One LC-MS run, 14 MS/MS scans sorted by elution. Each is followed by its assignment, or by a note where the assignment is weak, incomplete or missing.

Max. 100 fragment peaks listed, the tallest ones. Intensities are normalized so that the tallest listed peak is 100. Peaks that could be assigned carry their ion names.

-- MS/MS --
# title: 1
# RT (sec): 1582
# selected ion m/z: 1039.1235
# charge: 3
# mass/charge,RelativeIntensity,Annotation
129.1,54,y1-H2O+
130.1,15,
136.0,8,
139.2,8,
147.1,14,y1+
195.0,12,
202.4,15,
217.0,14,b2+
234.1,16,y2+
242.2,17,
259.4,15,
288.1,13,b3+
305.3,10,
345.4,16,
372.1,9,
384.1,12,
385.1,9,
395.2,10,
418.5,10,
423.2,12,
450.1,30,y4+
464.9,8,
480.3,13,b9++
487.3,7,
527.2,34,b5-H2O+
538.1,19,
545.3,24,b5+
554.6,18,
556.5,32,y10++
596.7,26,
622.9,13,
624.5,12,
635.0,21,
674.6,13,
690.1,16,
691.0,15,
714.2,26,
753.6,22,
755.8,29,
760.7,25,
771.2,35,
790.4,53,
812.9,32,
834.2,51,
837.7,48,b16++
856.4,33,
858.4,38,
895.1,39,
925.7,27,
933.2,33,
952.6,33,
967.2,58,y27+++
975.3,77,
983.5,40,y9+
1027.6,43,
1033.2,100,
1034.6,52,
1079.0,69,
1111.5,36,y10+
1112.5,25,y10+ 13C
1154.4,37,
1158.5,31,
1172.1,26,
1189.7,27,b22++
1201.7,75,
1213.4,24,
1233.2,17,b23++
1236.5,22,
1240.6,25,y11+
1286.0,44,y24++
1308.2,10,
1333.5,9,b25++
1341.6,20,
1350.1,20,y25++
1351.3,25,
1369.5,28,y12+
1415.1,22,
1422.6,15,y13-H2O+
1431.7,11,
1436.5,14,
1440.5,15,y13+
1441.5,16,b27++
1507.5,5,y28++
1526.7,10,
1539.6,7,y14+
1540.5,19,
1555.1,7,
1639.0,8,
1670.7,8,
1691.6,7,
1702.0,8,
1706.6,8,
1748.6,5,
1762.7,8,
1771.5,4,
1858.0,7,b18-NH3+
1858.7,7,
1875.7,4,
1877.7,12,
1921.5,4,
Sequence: TDAKETANQSPDSTEVAEEKMDSEASESK at M+1 (prob. 99%)
Theoretical neutral mass: 3113.3466 Da

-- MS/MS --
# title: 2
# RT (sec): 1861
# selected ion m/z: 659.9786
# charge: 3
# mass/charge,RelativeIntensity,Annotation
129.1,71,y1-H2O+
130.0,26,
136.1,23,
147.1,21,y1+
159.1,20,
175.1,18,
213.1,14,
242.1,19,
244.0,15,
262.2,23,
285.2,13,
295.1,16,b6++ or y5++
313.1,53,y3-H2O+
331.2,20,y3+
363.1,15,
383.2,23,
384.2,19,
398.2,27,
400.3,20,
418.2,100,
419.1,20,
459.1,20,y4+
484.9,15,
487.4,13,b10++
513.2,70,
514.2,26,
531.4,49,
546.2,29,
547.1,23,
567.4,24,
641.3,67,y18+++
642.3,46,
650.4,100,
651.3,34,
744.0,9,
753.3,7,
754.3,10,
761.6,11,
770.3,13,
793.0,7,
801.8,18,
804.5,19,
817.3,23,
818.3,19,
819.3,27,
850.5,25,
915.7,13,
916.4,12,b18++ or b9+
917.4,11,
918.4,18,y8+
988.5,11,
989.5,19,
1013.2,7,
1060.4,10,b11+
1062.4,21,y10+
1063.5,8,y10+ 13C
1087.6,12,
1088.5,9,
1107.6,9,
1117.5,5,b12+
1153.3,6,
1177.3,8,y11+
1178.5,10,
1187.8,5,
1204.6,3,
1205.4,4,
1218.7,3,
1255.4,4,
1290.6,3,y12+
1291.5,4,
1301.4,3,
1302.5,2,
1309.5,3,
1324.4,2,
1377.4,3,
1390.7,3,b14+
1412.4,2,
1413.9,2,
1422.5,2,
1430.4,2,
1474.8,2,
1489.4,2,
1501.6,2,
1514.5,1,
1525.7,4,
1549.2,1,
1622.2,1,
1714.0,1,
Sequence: GTSDNNVIN(deam)GSGWSEKPSK (prob. 95%)
Theoretical neutral mass: 1976.9076 Da; Protein: Protein LYRIC isoform X1 (mtdh.L, A0A1L8FZL5)

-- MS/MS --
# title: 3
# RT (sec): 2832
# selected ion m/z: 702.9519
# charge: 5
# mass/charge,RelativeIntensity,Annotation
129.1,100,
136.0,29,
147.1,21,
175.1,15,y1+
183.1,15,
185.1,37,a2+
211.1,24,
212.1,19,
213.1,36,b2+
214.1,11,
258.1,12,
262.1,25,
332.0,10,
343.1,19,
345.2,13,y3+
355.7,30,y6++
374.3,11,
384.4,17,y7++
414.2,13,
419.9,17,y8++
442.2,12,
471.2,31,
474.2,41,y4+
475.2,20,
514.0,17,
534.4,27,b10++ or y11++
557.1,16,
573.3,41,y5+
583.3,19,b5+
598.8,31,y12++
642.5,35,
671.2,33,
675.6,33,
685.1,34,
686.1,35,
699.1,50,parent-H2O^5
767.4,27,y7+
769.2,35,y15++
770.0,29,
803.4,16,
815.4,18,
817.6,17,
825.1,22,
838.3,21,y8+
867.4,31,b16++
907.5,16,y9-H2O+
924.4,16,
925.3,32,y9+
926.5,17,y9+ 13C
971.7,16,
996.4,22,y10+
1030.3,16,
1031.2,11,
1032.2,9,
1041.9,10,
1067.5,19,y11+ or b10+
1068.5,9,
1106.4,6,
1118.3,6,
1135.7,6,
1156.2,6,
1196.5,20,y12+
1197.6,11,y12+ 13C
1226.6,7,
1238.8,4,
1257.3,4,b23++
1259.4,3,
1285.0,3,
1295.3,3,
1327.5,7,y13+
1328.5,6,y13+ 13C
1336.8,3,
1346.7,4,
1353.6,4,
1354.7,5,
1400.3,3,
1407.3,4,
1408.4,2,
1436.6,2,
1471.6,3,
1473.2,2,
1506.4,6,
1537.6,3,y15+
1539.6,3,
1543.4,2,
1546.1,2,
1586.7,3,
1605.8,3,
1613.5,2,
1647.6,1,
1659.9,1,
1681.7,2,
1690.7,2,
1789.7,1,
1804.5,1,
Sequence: VLLKEGANIEDHNENGHTPLMEAASAGHVEVAR at M+2 (prob. 95%)
Theoretical neutral mass: 3507.7165 Da

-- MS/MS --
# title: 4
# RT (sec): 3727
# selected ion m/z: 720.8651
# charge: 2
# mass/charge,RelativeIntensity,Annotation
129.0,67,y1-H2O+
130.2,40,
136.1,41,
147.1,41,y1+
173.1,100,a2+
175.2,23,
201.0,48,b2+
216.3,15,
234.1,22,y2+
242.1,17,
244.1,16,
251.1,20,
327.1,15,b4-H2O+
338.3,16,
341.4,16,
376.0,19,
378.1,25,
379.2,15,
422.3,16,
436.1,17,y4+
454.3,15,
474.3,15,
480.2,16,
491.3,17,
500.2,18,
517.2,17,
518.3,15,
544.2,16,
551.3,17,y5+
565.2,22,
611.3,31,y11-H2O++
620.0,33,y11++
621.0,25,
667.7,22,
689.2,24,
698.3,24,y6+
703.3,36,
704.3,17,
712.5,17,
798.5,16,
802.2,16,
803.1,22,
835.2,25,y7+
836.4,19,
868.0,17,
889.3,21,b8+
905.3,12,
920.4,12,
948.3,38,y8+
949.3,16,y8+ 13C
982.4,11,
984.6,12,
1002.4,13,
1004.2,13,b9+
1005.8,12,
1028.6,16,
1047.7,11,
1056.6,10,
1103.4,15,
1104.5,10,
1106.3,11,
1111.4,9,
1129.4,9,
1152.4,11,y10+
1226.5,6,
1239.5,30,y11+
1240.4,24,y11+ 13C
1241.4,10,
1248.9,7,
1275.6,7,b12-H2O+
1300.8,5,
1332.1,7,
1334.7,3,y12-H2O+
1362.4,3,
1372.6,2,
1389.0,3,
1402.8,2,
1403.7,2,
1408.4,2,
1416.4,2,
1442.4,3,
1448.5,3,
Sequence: SLSGFLHFDTTSK at M+1 (prob. 99%)
Theoretical neutral mass: 1438.7092 Da

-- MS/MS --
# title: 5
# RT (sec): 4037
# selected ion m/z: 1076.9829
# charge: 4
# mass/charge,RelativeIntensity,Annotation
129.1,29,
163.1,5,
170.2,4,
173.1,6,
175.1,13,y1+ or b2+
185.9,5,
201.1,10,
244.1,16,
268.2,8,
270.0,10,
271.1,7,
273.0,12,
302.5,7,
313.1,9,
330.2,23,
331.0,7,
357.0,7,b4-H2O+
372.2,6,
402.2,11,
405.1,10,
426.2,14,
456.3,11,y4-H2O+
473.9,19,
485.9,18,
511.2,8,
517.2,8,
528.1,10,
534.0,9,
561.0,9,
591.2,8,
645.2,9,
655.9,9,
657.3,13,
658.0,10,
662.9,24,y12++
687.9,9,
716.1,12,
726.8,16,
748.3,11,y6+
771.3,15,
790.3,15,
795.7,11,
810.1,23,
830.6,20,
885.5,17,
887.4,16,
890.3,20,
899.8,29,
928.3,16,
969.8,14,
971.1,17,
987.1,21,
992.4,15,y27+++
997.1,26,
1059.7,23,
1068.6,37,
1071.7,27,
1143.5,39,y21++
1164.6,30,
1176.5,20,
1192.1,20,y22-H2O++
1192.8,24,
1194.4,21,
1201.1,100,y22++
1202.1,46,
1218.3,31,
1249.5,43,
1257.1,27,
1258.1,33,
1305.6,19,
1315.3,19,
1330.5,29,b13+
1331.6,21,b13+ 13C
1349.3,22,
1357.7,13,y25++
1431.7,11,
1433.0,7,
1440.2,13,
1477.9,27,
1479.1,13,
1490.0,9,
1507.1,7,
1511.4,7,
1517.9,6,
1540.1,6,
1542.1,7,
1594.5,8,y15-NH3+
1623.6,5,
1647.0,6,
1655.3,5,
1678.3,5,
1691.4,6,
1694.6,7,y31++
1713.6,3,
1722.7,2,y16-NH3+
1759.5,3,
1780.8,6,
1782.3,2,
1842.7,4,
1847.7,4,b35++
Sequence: SSISSVLKDPDSNPYSLLDNTESDQTADTDASDSHHNANR at M+1 (prob. 80%) / SSISSVLKDPDSN(deam)PYSLLDNTESDQTADTDASDSHHNANR (prob. 5%)
The extra dalton could be deamidation or an isotope peak.
Protein: RNA-binding protein fxr1-B (fxr1-b, Q7ZTQ5)

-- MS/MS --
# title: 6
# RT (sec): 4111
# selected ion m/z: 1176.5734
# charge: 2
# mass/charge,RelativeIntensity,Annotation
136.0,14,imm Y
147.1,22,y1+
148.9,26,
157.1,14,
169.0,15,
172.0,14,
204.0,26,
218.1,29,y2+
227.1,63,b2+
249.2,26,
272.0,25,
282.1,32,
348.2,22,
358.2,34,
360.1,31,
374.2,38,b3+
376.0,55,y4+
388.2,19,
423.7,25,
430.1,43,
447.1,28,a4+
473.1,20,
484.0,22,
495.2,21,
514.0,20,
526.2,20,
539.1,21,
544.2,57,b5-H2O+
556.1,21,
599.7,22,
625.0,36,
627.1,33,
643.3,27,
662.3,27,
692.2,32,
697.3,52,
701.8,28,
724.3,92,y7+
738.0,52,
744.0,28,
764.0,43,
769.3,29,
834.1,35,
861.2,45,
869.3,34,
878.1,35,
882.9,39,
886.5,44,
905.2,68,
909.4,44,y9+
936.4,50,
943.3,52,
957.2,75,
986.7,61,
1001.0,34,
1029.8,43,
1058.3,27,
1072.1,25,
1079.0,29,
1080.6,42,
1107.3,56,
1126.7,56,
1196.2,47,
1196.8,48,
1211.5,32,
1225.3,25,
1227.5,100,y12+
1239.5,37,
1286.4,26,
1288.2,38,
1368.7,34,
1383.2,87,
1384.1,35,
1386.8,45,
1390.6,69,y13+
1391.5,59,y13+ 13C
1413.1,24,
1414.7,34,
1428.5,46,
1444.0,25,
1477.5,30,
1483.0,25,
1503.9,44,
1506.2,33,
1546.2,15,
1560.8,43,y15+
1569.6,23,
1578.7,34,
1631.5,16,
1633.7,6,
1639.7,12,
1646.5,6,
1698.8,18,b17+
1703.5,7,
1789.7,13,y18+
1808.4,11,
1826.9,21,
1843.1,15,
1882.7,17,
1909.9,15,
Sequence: IIM(ox)TSSAAGIYGNFGQANYSAAK at M+1 (prob. 99%)
Theoretical neutral mass: 2350.1263 Da

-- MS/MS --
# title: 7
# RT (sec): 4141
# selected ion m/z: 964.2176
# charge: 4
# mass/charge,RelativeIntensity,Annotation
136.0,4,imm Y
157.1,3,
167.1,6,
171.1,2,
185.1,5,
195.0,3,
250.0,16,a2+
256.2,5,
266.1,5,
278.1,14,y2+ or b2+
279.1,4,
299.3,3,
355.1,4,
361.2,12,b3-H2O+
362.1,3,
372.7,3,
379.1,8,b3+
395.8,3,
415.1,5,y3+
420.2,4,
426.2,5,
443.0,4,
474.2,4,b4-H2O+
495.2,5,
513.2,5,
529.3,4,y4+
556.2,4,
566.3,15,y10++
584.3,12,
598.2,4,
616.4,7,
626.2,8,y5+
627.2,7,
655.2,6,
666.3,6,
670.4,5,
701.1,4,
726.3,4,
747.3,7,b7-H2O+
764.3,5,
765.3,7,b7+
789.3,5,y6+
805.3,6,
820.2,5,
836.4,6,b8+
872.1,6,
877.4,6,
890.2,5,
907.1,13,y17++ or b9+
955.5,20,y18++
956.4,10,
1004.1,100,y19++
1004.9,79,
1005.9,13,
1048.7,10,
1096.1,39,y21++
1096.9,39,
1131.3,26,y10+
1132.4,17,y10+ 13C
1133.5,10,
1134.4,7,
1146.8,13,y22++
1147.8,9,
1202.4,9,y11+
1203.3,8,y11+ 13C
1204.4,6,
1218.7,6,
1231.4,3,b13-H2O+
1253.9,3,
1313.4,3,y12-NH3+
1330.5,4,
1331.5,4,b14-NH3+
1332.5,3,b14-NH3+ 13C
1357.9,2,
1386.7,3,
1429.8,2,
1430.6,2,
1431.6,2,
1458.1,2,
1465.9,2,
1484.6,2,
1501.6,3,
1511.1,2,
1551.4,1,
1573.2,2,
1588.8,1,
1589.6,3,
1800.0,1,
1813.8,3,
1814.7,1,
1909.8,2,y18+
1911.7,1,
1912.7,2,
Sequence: NYTLDSAAAASPSVAAATPSPPPQSAVQAPGSTYPNHMK at M+1 (prob. 85%)
Theoretical neutral mass: 3851.8425 Da

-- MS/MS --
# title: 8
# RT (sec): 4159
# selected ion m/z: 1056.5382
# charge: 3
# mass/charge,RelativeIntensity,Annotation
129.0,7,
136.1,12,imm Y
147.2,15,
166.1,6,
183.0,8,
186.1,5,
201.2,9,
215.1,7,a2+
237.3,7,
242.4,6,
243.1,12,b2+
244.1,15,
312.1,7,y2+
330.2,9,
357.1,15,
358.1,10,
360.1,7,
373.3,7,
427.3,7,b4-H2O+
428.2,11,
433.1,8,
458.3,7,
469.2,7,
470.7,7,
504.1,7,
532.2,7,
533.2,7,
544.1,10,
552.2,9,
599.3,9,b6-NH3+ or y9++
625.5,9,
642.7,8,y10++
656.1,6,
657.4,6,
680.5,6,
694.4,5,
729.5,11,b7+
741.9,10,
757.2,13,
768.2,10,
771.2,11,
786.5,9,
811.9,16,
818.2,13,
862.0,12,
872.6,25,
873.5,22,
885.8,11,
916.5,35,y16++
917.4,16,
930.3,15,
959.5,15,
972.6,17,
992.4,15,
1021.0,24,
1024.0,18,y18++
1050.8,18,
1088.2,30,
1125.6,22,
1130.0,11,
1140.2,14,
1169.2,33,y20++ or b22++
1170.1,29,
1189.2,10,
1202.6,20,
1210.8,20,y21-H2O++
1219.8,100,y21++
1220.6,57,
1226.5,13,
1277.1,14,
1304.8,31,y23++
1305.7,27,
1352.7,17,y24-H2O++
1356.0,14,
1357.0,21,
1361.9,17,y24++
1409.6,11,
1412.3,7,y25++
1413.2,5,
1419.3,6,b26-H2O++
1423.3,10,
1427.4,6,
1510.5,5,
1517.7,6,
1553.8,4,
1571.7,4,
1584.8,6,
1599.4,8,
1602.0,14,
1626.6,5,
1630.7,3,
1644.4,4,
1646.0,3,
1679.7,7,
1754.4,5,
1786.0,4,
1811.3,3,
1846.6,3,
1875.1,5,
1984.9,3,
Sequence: IETTNGLTYQTISSGSTESRPLLYIEHR at M+1 (prob. 90%)
Theoretical neutral mass: 3165.5942 Da; Protein: LOC100049094 protein (tcf25.L, A3KMT4)

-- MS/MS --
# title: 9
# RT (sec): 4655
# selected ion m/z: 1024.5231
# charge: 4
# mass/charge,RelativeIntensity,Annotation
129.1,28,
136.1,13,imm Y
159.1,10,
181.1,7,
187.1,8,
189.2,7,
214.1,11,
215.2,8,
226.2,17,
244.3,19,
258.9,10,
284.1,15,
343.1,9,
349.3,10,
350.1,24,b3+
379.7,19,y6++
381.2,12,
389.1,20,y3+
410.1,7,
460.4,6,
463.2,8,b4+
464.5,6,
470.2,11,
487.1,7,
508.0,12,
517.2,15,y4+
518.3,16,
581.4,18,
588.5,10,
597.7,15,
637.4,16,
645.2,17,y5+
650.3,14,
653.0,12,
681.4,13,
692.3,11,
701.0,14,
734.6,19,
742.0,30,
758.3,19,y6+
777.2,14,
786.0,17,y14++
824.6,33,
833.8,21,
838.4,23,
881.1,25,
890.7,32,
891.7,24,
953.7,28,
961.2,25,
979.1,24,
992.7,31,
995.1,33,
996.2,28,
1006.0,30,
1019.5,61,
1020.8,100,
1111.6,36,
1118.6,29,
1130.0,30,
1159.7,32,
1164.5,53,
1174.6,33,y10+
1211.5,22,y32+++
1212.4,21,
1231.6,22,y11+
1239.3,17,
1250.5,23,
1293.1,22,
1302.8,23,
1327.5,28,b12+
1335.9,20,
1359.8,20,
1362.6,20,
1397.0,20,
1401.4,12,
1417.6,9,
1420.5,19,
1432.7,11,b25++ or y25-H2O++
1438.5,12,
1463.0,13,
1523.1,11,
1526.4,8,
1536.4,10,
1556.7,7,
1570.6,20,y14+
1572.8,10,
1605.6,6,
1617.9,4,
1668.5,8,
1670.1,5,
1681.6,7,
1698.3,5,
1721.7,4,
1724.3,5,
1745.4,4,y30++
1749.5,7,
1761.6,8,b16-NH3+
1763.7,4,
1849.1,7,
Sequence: YGEIAANNHLEDHNSLPKPLFYPLEGDTAEIKQITR at M+1 (prob. 90%)
Theoretical neutral mass: 4093.0545 Da

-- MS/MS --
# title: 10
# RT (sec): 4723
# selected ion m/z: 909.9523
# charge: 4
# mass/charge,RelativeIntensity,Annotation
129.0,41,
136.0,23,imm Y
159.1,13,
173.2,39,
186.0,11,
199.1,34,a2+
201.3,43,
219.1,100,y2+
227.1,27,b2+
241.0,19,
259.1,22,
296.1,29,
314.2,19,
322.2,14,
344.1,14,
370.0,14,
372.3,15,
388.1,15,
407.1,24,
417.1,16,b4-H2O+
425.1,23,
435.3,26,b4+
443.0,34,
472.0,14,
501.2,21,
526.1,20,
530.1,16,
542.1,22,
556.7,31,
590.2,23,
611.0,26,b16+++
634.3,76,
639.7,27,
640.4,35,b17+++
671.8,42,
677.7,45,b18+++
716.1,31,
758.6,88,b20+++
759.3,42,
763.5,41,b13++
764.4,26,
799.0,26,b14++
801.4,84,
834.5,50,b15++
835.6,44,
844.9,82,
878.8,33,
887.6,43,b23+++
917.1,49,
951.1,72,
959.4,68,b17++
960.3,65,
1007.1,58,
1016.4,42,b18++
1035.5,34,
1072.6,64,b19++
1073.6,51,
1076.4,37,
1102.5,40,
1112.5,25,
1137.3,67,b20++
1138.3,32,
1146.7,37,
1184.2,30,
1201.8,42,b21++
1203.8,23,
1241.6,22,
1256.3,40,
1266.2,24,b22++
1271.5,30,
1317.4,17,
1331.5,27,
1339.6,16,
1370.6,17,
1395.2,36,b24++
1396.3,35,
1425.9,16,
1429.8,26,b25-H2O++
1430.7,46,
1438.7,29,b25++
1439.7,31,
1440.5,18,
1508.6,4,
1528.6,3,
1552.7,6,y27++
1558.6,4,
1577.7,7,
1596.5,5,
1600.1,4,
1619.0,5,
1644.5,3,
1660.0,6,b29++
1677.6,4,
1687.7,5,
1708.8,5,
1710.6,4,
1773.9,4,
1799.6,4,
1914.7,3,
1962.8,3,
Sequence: LLAHPLQRPFQSHAAYSLLEEEEESPESEVTV at M+1 (prob. 99%)
Theoretical neutral mass: 3634.7791 Da; Protein: BRISC and BRCA1-A complex member 1 (babam1, Q6DJG6)

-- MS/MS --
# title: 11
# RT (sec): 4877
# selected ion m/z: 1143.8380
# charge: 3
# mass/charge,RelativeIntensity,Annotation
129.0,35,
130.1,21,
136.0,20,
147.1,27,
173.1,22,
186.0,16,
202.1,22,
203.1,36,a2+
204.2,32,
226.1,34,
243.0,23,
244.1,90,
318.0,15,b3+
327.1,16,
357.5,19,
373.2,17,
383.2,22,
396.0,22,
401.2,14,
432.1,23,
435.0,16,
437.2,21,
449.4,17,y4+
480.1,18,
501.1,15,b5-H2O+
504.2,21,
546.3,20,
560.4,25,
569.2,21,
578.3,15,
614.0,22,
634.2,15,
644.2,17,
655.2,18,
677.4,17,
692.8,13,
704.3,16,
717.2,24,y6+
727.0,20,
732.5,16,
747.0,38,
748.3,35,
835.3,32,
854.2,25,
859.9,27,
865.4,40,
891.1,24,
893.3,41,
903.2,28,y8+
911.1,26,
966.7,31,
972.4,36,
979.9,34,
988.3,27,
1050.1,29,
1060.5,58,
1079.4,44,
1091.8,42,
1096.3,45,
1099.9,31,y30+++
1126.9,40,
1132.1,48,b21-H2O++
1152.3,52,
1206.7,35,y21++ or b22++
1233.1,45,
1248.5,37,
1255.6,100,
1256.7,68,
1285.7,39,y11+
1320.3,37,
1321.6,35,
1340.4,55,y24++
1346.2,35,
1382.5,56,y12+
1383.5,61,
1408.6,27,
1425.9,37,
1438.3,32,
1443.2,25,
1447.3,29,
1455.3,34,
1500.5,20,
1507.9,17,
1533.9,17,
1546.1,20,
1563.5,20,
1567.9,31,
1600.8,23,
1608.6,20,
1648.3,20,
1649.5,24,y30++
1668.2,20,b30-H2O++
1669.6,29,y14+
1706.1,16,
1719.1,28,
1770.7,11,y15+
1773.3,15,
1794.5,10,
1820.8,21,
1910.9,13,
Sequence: MVSNSTENGPPTVWTGTWTPHMNSVHMNQMG at M+1 (prob. 90%)
Theoretical neutral mass: 3427.4842 Da

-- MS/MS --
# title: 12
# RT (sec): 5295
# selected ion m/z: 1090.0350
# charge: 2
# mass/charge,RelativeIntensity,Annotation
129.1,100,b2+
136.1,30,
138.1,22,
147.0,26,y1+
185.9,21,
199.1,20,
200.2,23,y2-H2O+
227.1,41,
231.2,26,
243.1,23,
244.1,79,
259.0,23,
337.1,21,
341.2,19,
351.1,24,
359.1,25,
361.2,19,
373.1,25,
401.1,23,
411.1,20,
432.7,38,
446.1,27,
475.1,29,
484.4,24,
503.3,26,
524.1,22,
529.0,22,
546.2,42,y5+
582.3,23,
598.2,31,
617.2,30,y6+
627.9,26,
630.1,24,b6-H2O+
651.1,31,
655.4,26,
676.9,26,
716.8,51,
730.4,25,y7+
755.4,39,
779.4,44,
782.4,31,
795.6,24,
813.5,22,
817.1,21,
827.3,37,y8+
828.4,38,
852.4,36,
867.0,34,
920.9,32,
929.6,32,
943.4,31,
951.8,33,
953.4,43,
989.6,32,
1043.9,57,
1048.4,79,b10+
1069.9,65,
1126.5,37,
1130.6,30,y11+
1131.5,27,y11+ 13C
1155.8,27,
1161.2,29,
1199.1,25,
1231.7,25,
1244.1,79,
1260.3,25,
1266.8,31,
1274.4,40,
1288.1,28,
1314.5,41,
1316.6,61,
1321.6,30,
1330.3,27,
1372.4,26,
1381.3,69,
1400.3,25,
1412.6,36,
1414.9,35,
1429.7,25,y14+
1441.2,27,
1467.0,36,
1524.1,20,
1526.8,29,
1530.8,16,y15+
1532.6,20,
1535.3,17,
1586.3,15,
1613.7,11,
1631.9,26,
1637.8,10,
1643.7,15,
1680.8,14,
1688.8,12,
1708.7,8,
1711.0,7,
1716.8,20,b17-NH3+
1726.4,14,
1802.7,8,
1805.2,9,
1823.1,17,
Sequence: AGFQDETGELSDTPLATLNAK at M+1 (prob. 99%)
Theoretical neutral mass: 2177.0488 Da

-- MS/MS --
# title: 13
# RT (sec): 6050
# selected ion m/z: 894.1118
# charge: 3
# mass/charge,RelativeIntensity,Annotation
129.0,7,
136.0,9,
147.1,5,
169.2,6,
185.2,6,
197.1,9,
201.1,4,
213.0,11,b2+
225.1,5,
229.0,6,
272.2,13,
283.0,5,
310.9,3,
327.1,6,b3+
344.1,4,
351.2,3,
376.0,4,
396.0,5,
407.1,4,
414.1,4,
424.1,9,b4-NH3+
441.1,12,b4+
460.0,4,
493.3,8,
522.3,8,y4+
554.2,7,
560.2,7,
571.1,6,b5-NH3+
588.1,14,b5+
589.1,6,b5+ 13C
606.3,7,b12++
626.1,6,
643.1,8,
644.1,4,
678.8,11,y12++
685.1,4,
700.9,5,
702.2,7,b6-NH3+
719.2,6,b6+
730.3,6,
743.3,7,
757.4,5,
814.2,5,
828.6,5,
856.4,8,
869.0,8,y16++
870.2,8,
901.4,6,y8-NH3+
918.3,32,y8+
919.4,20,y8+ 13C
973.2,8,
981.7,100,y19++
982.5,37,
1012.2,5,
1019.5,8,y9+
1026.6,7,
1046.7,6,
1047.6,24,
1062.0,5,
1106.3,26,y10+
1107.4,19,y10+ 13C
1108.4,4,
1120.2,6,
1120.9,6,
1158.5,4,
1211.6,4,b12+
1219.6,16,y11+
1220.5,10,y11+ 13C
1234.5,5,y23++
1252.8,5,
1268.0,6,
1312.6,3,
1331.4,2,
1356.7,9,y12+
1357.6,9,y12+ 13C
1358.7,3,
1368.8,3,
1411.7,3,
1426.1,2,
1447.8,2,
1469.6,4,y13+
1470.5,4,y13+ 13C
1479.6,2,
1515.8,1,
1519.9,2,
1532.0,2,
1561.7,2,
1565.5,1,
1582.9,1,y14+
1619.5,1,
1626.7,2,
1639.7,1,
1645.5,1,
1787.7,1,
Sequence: PDNNFMPGAGPLLHLSTPPSDVFTR (prob. 99%)
Theoretical neutral mass: 2679.3115 Da

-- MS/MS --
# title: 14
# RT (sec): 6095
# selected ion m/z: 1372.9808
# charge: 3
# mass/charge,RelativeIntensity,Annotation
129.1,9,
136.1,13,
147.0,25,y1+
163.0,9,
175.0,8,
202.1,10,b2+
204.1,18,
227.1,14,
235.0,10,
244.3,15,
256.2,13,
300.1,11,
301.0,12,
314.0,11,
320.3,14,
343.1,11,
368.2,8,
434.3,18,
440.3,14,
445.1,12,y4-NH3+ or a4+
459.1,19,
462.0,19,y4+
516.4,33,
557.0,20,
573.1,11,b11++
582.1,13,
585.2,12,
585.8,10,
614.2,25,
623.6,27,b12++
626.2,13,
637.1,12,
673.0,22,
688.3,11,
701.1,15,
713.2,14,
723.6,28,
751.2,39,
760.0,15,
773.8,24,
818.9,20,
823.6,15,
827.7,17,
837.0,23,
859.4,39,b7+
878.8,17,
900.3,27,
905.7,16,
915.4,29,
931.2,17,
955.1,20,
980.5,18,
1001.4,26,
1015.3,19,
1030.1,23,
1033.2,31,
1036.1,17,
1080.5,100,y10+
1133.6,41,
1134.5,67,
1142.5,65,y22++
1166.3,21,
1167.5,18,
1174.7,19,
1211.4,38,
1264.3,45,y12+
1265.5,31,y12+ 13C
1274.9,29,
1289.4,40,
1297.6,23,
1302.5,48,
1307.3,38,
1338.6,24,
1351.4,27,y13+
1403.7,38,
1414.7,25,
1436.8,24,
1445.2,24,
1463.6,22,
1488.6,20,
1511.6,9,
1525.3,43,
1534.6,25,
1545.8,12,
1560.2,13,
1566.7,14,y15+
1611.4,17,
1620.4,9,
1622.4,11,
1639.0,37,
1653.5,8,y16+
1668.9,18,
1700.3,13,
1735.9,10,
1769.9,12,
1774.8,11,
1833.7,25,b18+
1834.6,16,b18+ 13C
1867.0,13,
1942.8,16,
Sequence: SNDRWSLAGGTTQAMSAVPESTTNSSQSPSPFAGFVDISK at M+1 (prob. 85%)
Theoretical neutral mass: 4114.9178 Da; Protein: non-specific serine/threonine protein kinase (pkr2.L, A0A1L8G7H7)

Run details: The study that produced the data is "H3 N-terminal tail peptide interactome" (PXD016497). Origin (species): Xenopus laevis. Sample details: material: egg extract; extract: biotinylated H3.3 N-terminal tail peptide pull-down, streptavidin beads. Digested with trypsin. For these measurements the instrument was Orbitrap Fusion and fragmentation was done by HCD. MS2 resolution: low (0.5 m/z tolerance).